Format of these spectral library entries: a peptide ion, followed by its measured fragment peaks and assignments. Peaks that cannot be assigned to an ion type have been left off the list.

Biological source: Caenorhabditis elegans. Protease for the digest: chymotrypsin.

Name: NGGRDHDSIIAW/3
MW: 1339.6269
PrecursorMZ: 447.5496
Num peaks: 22
157.134 1 int. IA-CO
159.092 22 immonium W
172.072 2 b2
185.129 3 int. IA
187.087 4 y1-H2O
203.067 2 int. DS
205.097 32 y1
258.124 1 y2-H2O
276.135 8 y2
367.653 4 b7-H2O++
500.222 5 b5
609.287 5 a6
620.255 3 b6-NH3
637.282 11 b6
735.283 16 b7-NH3
752.309 54 b7
811.347 9 a8
821.330 60 b8-H2O
839.341 100 b8
924.430 31 a9
934.415 8 b9-H2O
952.425 15 b9
Match confidence: confident

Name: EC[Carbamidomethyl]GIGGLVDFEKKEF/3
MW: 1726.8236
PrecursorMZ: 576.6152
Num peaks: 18
166.087 30 y1
228.134 87 int. GIG
272.070 44 b2-H2O
277.119 46 y2-H2O
290.082 26 b2
329.092 82 b3-H2O
340.683 18 y5++
392.145 25 int. DFE
423.226 50 y3
521.268 38 y8++
551.322 33 y4
662.352 28 y5-H2O
680.365 31 y5
719.889 22 y13++
827.436 34 y6
942.459 98 y7
1041.528 34 y8
1268.656 100 y11
Match confidence: confident

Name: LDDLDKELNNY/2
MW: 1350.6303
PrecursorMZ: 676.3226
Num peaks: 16
136.076 100 immonium Y
182.081 32 y1
201.124 63 a2
229.119 64 b2
279.098 21 y2-NH3
296.124 15 y2
344.146 91 b3
459.174 12 int. DDLD
486.257 19 int. LDKE
572.257 13 b5
811.386 41 b7-H2O
829.396 53 b7
878.389 12 y7-NH3
895.419 12 y7
942.475 27 b8
1056.525 15 b9
Match confidence: confident